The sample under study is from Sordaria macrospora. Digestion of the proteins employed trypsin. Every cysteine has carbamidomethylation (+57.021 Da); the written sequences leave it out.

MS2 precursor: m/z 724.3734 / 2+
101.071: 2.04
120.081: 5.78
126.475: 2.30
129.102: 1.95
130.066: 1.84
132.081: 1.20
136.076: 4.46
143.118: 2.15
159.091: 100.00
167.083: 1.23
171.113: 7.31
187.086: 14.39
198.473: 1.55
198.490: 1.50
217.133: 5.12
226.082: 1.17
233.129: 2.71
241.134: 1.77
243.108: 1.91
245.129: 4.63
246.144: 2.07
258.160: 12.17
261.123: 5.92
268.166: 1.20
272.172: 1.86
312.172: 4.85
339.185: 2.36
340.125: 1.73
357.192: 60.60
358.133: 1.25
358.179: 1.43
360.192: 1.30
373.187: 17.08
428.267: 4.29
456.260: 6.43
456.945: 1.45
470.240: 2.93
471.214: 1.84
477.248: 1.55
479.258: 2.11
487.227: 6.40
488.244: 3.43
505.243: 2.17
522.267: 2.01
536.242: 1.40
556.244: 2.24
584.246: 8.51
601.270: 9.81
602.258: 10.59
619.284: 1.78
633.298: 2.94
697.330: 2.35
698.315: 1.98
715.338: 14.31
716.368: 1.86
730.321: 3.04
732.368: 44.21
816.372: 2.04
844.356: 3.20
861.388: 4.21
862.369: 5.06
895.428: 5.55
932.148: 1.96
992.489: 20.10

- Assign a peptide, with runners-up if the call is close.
  GLWVPYPFQNNI - 0.99

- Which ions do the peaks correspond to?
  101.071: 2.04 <immonium Q>
120.081: 5.78 <immonium F>
126.475: 2.30 <none>
129.102: 1.95 <none>
130.066: 1.84 <none>
132.081: 1.20 <none>
136.076: 4.46 <immonium Y>
143.118: 2.15 <a2>
159.091: 100.00 <immonium W>
167.083: 1.23 <none>
171.113: 7.31 <b2>
187.086: 14.39 <none>
198.473: 1.55 <none>
198.490: 1.50 <none>
217.133: 5.12 <int PF-CO>
226.082: 1.17 <none>
233.129: 2.71 <int PY-CO>
241.134: 1.77 <none>
243.108: 1.91 <int QN>
245.129: 4.63 <int PF>
246.144: 2.07 <y2>
258.160: 12.17 <none>
261.123: 5.92 <int PY>
268.166: 1.20 <none>
272.172: 1.86 <none>
312.172: 4.85 <none>
339.185: 2.36 <b3-H2O>
340.125: 1.73 <none>
357.192: 60.60 <b3>
358.133: 1.25 <none>
358.179: 1.43 <none>
360.192: 1.30 <int VPY>
373.187: 17.08 <int PFQ>
428.267: 4.29 <a4>
456.260: 6.43 <b4>
456.945: 1.45 <none>
470.240: 2.93 <none>
471.214: 1.84 <y4-NH3>
477.248: 1.55 <none>
479.258: 2.11 <none>
487.227: 6.40 <int PFQN>
488.244: 3.43 <y4>
505.243: 2.17 <int PYPF>
522.267: 2.01 <none>
536.242: 1.40 <none>
556.244: 2.24 <none>
584.246: 8.51 <none>
601.270: 9.81 <int PFQNN>
602.258: 10.59 <none>
619.284: 1.78 <none>
633.298: 2.94 <int PYPFQ>
697.330: 2.35 <none>
698.315: 1.98 <none>
715.338: 14.31 <y6-NH3>
716.368: 1.86 <b6>
730.321: 3.04 <none>
732.368: 44.21 <y6>
816.372: 2.04 <none>
844.356: 3.20 <none>
861.388: 4.21 <none>
862.369: 5.06 <none>
895.428: 5.55 <y7>
932.148: 1.96 <none>
992.489: 20.10 <y8>

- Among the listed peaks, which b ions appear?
  b2, b3, b4 and b6.

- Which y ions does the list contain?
  y2, y4, y6, y7 and y8.

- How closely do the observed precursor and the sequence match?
  The theoretical value, m/z 724.3721, yields a relative error of +1.8 ppm.